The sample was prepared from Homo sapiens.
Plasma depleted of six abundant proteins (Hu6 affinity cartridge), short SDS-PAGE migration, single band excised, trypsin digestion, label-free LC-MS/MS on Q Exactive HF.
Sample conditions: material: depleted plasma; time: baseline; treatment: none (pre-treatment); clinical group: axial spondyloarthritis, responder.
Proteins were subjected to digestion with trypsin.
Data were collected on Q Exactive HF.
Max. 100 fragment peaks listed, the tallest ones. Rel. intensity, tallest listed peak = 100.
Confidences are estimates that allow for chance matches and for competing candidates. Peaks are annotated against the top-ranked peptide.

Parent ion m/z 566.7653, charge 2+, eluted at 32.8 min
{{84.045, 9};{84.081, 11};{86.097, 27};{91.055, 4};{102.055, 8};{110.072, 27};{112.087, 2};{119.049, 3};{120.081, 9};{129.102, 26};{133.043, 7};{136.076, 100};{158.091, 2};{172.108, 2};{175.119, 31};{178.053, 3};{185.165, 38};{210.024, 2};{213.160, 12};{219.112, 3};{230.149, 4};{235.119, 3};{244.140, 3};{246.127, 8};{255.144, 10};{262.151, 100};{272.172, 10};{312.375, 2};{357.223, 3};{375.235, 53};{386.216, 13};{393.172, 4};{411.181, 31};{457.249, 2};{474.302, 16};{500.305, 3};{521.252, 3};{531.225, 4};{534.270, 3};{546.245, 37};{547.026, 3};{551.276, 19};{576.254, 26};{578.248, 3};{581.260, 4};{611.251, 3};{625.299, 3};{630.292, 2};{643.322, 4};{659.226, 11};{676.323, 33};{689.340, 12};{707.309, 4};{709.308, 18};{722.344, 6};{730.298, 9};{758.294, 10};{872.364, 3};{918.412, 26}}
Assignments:
- 175.119: y1
- 262.151: y2
- 375.235: y3
- 474.302: y4
- 625.299: y5
- 722.344: y6
- 411.181: b3
- 659.226: b5
- 758.294: b6
- 158.091: y1-NH3
- 244.140: y2-H2O
- 357.223: y3-H2O
- 393.172: b3-H2O
- 133.043: a1
- 246.127: a2
- 730.298: a6
- 185.165: int(VI-CO)
- 213.160: int(VI)
- 235.119: int(HP)
- 86.097: Imm-L/I
- 110.072: Imm-H
- 112.087: Imm-R-NH3
Ranking:
  C(+57.02)LHPC(+47.98)VISR [fairly high, 90%]
Formula: C45H77N15O15S2
Error: -0.4 ppm
Intensity explained: 49%
Bonds covered: 6 of 8
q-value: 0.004